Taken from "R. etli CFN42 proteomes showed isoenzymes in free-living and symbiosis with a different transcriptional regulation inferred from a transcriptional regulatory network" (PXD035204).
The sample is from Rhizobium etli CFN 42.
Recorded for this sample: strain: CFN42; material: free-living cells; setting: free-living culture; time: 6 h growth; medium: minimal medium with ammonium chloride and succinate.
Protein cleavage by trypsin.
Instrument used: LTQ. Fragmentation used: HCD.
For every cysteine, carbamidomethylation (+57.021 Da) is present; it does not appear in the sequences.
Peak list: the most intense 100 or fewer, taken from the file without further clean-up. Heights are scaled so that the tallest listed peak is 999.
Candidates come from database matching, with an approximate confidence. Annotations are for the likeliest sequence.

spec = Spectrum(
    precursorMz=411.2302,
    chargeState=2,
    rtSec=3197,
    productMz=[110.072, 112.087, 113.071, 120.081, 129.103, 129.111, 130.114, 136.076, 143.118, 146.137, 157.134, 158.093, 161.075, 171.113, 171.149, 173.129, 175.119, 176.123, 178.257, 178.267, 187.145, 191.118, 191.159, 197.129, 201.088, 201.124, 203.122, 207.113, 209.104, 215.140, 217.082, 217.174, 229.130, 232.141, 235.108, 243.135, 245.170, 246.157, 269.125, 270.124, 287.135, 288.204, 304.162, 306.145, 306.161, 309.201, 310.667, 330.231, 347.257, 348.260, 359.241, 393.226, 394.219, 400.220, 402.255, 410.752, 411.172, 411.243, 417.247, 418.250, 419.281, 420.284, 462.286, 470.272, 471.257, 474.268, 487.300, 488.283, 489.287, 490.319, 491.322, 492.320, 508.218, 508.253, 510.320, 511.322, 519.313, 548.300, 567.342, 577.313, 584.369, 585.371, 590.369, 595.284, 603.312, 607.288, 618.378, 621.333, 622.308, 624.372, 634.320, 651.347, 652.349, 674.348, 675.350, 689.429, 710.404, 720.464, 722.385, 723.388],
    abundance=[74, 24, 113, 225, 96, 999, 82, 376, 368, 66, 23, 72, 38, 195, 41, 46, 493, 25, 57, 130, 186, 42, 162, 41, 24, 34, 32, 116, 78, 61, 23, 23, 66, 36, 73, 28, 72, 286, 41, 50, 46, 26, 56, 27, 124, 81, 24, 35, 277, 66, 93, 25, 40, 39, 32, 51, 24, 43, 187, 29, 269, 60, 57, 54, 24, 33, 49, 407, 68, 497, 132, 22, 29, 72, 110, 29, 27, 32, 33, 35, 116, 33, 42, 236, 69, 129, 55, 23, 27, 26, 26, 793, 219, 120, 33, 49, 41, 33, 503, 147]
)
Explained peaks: 175.119: y1 +R; 246.157: y2 +A; 488.283: y4 +LE; 651.347: y5 +Y; 171.113: b2 +GL; 158.093: y1-NH3; 229.130: y2-NH3; 470.272: y4-H2O; 471.257: y4-NH3; 634.320: y5-NH3; 143.118: a2; 112.087: immonium R-NH3; 136.076: immonium Y; 176.123: y1 M+1; 489.287: y4 M+1; 652.349: y5 M+1
Hits:
1. GLYLEAR - moderate
Observed mass: 820.446 Da